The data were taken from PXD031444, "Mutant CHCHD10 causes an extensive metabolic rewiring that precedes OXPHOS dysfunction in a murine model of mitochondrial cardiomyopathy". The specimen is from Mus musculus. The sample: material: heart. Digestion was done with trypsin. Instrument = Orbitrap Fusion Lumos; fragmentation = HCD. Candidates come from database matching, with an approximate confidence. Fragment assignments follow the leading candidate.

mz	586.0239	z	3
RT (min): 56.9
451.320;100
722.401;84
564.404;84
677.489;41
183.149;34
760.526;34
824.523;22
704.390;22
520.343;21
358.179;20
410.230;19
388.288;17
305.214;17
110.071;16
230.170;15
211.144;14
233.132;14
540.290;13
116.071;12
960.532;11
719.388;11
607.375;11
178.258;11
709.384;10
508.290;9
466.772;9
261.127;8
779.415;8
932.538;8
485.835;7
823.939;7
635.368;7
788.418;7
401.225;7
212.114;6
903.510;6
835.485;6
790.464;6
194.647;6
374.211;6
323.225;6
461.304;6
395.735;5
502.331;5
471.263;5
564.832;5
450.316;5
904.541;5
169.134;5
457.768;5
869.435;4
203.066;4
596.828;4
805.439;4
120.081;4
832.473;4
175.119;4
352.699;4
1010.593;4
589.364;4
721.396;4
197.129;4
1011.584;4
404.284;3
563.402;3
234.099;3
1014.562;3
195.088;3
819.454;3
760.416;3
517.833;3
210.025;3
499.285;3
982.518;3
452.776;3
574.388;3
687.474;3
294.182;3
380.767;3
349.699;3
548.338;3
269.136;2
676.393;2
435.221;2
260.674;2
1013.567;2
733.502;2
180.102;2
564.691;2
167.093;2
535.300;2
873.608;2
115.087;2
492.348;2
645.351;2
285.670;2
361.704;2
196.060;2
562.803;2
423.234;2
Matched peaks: internal-PI-CO at 183.149; internal-SD at 203.066; internal-PI at 211.144; internal-IM(ox)-CO at 233.132; b2++ at 260.674; internal-IM(ox) at 261.127; cleaved tag at 305.214; b4-H2O++ at 352.699; internal-PIM(ox) at 358.179; b4++ at 361.704; internal-IM(ox)L at 374.211; b5-H2O++ at 401.225; b5++ at 410.230; y1+ at 451.320; b6-H2O++ at 457.768; b6++ at 466.772; internal-PIM(ox)L at 471.263; y6-CH4SO++ at 485.835; a2+ at 492.348; b2-H2O+ at 502.331; y6++ at 517.833; b2+ at 520.343; b7++ at 540.290; y2+ at 564.404; parent-CH4SO+++ at 564.691; b3-H2O+ at 589.364; b8++ at 596.828; b3+ at 607.375; internal-K(tmtpro)SD at 635.368; y3+ at 677.489; b4-H2O+ at 704.390; b4+ at 722.401; y4-CH4SO+ at 760.526; b5+ at 819.454; y4+ at 824.523; y5-CH4SO+ at 873.608; a6+ at 904.541; b6+ at 932.538
Candidate: SK(tmtpro)SDPIM(ox)LLK(tmtpro) (prob. 0.99)
Chemical formula: C66[13C]14H140N14[15N]4O22S | Calculated mass: 1755.0461 Da | Mass error: +2.1 ppm | Backbone bonds with an ion: 8 of 9 | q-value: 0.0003 | Order not fixed by the main ion series: S1-K2